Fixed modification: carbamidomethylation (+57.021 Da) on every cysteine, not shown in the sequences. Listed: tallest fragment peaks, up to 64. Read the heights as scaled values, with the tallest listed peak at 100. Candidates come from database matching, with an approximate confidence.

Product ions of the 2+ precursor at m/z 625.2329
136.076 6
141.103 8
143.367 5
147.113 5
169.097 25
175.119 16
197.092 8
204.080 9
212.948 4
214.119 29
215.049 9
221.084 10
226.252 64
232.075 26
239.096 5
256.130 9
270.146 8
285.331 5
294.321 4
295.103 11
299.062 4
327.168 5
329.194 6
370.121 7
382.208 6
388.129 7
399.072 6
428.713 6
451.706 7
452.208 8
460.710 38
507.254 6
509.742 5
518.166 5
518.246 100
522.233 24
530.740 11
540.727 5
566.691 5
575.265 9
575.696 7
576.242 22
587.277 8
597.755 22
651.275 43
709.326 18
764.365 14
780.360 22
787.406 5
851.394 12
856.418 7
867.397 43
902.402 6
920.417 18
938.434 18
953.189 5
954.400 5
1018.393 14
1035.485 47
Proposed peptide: ACS(ph)SLEEM(ox)AR
Confidence: 0.98
Mods: phosphorylation on S3 and oxidation on M8
Molecular formula: C44H77N14O22PS2
Precursor mass error: -0.3 ppm
Explained intensity: 31%
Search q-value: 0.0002
Measured neutral mass: 1248.451 Da
Annotation:
136.076 6 unassigned
141.103 8 unassigned
143.367 5 unassigned
147.113 5 unassigned
169.097 25 unassigned
175.119 16 y1
197.092 8 unassigned
204.080 9 a2
212.948 4 unassigned
214.119 29 unassigned
215.049 9 unassigned
221.084 10 unassigned
226.252 64 unassigned
232.075 26 b2
239.096 5 unassigned
256.130 9 unassigned
270.146 8 unassigned
285.331 5 unassigned
294.321 4 unassigned
295.103 11 unassigned
299.062 4 unassigned
327.168 5 unassigned
329.194 6 y3-CH4SO
370.121 7 unassigned
382.208 6 unassigned
388.129 7 b4-H3PO4
399.072 6 b3
428.713 6 unassigned
451.706 7 unassigned
452.208 8 unassigned
460.710 38 y8-H3PO4^2
507.254 6 unassigned
509.742 5 unassigned
518.166 5 unassigned
518.246 100 unassigned
522.233 24 y4
530.740 11 unassigned
540.727 5 y9-H3PO4^2
566.691 5 unassigned
575.265 9 unassigned
575.696 7 unassigned
576.242 22 parent-H3PO4^2
587.277 8 y5-CH4SO
597.755 22 unassigned
651.275 43 y5
709.326 18 unassigned
764.365 14 y6
780.360 22 unassigned
787.406 5 unassigned
851.394 12 y7
856.418 7 unassigned
867.397 43 unassigned
902.402 6 unassigned
920.417 18 y8-H3PO4
938.434 18 unassigned
953.189 5 unassigned
954.400 5 unassigned
1018.393 14 y8
1035.485 47 unassigned

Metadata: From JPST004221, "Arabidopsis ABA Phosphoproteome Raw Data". The sample material stems from Arabidopsis thaliana. Recorded for this sample: strain: Col-0; genotype: wild type; material: root; treatment: abscisic acid (ABA); dose: 50 µM; time: 0 min; extract: phosphopeptide enrichment (HAMMOC). Cleavage enzyme: trypsin. Spectra were recorded on Q Exactive using HCD fragmentation.